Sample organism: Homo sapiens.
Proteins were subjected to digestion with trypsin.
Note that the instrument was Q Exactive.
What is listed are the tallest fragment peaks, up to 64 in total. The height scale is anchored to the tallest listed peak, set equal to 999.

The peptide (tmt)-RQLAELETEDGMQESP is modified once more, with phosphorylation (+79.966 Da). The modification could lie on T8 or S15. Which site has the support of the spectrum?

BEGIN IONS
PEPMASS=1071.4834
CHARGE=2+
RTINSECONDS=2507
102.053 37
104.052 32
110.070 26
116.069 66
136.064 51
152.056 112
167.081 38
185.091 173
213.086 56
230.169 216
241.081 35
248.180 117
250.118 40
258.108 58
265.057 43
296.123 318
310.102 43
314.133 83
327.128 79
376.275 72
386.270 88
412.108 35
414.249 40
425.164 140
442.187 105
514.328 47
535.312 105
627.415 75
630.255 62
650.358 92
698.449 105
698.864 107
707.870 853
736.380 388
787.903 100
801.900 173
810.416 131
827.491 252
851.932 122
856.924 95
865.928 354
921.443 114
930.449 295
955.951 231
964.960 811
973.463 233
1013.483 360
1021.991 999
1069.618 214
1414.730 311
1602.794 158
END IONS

It sits on S15: (tmt)-RQLAELETEDGMQES(ph)P. Evidence: b(10)++ at 707.870, b(11)++ at 736.380 and b(13)++ at 865.928. Fits S15. Does not fit T8.

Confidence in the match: almost certain
Fragment assignments:
102.053,E immonium
104.052,M immonium
116.069,y(1)
185.091,y(2)-H3PO4
230.169,whole tag
258.108,internal QE
265.057,y(2)-H2O
314.133,y(3)-H3PO4
386.270,b(1)
412.108,y(3)
442.187,y(4)-H3PO4
514.328,b(2)
627.415,b(3)
630.255,y(6)-H3PO4
650.358,b(9)++
698.449,b(4)
698.864,b(10)-H2O++
707.870,b(10)++
736.380,b(11)++
801.900,b(12)++
827.491,b(5)
856.924,b(13)-H2O++
865.928,b(13)++
921.443,b(14)-H2O++
930.449,b(14)++
964.960,b(15)-H3PO4++
1069.618,b(7)
1414.730,b(10)
1602.794,b(12)